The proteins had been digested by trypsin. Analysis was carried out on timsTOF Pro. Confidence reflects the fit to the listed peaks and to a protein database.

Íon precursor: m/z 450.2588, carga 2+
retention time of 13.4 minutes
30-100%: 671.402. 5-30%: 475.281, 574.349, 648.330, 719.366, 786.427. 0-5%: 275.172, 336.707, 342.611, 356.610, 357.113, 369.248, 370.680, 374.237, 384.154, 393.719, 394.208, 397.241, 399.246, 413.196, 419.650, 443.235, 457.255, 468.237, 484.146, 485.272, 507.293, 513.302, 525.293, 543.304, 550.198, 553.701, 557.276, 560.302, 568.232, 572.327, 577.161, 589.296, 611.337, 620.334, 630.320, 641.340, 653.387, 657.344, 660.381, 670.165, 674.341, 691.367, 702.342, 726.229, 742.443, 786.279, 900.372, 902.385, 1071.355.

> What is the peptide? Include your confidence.
LDPVTVQK
Chance of being right: 99%

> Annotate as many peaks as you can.
y2 275.172, y3 374.237, y4 475.281, y5 574.349, y6 671.402, y7 786.427, y7^2+ 393.719, y6-H2O 653.387, PVTV internal 397.241, DPVT internal 413.196

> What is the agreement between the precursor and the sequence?
Since the calculated m/z is 450.2635, the error works out to -10.4 ppm.

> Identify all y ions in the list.
y2, y3, y4, y5, y6 and y7.